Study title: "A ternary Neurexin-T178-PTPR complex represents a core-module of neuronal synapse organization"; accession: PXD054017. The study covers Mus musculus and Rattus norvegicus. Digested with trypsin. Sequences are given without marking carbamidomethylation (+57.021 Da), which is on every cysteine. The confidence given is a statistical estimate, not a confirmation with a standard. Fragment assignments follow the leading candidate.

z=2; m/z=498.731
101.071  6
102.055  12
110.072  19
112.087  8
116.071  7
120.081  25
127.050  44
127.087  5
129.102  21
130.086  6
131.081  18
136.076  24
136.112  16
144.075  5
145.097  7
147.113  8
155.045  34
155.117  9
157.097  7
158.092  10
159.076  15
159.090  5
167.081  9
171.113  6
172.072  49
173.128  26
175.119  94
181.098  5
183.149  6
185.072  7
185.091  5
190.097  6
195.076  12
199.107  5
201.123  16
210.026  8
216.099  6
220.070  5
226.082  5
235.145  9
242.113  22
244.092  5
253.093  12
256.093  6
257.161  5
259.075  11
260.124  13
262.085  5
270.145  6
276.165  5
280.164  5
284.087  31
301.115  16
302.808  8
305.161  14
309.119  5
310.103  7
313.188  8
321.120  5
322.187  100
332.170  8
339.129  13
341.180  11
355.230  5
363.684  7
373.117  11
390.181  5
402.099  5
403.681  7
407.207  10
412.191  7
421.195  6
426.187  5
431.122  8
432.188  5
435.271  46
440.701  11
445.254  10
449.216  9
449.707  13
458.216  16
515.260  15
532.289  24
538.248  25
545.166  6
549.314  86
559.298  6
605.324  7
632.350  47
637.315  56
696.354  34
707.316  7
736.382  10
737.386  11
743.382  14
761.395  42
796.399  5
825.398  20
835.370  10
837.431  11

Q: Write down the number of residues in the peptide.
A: 8 residues.

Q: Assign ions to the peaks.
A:
ion	m/z
Imm-E	102.06
Imm-R-NH3	112.09
Imm-F	120.08
a2	144.08
b2-NH3	155.05
y1-NH3	158.09
b2	172.07
y1	175.12
b3-NH3	284.09
b3	301.12
y2-NH3	305.16
y2	322.19
b4-NH3	431.12
y3	435.27
y4-NH3	532.29
b5-NH3	545.17
y4	549.31
y5-CH4SO	632.35
y5	696.35
y6-CH4SO	761.40
y6	825.40

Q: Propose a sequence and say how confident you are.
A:
1. GNEM(ox)NLFR | confident
Probable co-eluting peptide: SATVVMMTR [z=2] - b2 159.08, b3 260.12, y2 276.17, y3 407.21, y4 538.25, y5 637.32, y6 736.38, y7 837.43